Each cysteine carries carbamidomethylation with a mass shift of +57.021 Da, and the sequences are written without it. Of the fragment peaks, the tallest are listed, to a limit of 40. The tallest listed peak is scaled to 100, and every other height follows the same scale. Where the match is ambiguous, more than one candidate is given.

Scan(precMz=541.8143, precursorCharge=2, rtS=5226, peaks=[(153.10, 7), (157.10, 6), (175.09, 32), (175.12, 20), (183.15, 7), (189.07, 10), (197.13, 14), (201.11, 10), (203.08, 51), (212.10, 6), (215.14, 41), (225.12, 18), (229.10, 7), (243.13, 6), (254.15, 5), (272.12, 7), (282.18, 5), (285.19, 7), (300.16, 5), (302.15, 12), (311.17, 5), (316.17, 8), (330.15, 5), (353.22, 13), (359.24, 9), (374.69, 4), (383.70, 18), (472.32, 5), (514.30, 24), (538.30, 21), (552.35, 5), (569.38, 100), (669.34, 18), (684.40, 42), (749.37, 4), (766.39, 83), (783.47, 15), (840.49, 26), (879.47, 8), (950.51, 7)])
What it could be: {"ELGVDPIALR": "firm"}
Modified residues: none
Chemical formula: C48H83N13O15
Calculated monoisotopic mass: 1081.6132 Da
Precursor mass error: +0.8 ppm
Matched intensity: 45%
Bonds covered: 7 of 9
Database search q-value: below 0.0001
Neutral mass: 1081.614 Da
Stretches of unproven order: E1-L2, A8-L9
Explained peaks: 157.10 internal GV | 175.12 y1 | 215.14 a2 | 225.12 b2-H2O | 243.13 b2 | 272.12 internal GVD | 282.18 internal PIA | 285.19 y5++ | 300.16 b3 | 359.24 y3 | 472.32 y4 | 552.35 y5-NH3 | 569.38 y5 | 684.40 y6 | 783.47 y7 | 840.49 y8
Probable co-eluting peptide: MALPMTYVR [z=2] - 203.08 b2 | 316.17 b3 | 538.30 y4 | 669.34 y5 | 766.39 y6 | 879.47 y7 | 950.51 y8

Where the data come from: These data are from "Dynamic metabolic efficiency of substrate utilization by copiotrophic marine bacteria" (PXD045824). Organisms in this study: Alteromonas macleodii and Ruegeria pomeroyi DSS-3. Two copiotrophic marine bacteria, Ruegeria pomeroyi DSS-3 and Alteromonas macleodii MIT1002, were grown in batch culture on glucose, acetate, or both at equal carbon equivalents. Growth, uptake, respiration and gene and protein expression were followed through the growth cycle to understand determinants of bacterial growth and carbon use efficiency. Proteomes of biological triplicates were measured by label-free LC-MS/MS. Sample conditions: strain: DSS-3; material: cells; medium: glucose + acetate. Proteins were digested with trypsin. Instrument of acquisition: Orbitrap Fusion.